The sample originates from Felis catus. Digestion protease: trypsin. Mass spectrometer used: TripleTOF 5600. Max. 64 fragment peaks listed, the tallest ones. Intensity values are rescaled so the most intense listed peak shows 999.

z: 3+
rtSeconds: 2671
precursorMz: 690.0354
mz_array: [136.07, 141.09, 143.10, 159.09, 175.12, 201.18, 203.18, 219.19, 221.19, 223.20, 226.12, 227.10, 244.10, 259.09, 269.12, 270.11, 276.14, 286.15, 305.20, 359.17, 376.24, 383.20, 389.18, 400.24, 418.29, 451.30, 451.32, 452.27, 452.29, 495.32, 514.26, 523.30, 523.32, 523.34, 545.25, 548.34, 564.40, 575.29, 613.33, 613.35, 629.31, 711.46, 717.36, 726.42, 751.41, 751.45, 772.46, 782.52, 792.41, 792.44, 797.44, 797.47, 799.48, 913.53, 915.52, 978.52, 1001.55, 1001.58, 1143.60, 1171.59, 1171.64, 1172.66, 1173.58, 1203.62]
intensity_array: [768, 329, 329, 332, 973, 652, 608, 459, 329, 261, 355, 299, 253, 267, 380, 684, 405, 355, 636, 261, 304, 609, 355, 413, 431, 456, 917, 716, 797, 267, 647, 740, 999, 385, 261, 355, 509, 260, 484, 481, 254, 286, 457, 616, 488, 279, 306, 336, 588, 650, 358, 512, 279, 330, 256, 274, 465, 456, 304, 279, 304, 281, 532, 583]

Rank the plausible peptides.
1. (+304.21)-FAPGDFQGFALVNPQR 0.99

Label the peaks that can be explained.
| m/z | ion |
|---|---|
| 175.12 | y1 |
| 400.24 | y3 |
| 514.26 | y4 |
| 613.35 | y5 |
| 726.42 | y6 |
| 797.47 | y7 |
| 1001.55 | y9 |
| 452.27 | b1 |
| 523.32 | b2 |
| 792.41 | b5 |
| 286.15 | y2-NH3 |
| 383.20 | y3-NH3 |
| 495.32 | a2 |
| 226.12 | internal APG |
| 270.11 | internal PGD |